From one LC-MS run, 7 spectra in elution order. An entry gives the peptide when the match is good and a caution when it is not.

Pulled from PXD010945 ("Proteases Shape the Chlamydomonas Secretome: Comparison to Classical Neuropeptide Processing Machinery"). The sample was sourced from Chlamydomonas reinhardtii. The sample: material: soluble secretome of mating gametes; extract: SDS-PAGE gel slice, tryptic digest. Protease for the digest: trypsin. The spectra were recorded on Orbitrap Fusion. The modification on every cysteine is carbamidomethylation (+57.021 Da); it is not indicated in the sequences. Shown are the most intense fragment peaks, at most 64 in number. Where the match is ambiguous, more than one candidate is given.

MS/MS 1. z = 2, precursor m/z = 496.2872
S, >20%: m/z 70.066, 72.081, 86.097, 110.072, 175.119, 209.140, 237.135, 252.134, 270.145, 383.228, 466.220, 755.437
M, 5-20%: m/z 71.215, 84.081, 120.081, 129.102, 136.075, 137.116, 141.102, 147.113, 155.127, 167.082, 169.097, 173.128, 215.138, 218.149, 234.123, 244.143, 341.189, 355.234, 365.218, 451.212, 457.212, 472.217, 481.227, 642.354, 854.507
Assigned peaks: none
Candidate: no confident match

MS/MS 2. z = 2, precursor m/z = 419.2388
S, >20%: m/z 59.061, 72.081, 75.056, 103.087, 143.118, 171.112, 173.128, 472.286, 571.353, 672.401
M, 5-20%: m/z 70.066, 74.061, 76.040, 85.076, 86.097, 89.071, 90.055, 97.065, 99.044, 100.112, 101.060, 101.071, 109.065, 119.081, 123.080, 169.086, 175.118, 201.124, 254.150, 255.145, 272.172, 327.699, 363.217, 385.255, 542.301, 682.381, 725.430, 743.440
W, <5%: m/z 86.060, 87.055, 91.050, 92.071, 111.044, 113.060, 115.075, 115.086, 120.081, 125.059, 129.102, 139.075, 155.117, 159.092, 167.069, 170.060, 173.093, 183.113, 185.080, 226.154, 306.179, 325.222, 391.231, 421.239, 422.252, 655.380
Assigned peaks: none
Candidate: none found

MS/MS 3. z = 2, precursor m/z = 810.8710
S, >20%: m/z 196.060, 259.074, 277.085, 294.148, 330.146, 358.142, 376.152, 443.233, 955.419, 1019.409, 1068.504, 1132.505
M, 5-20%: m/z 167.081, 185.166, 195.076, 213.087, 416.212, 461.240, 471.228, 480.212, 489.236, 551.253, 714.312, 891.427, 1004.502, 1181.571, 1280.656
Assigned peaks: none
Candidate: none found

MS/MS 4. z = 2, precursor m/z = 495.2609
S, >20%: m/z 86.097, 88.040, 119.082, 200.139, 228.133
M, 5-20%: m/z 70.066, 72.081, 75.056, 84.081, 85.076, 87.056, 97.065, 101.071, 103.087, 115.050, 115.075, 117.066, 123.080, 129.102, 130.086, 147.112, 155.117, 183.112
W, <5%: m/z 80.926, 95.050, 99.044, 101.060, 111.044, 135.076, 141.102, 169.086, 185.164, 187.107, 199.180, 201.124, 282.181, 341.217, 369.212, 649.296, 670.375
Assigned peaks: none
Candidate: unassigned

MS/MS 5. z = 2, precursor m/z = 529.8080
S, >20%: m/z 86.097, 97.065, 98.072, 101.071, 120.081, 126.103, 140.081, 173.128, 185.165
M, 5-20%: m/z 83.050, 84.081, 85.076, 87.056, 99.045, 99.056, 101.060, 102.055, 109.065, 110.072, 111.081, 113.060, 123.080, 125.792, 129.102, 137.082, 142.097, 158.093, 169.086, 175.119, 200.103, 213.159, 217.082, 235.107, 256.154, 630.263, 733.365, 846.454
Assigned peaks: none
Candidate: unassigned

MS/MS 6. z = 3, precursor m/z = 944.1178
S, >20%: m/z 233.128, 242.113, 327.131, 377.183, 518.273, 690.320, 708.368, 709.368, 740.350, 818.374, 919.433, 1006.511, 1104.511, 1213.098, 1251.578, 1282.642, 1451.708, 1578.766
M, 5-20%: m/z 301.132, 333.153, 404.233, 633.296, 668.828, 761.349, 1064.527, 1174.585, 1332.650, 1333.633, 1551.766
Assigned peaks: none
Candidate: unassigned

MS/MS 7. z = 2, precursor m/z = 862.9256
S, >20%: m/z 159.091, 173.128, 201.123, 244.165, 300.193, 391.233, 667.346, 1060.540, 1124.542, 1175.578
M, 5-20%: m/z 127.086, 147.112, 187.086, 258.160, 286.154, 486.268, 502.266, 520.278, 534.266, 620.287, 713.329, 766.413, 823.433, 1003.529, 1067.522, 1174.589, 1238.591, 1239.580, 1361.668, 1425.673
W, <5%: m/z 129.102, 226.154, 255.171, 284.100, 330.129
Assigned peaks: none
Candidate: no peptide assigned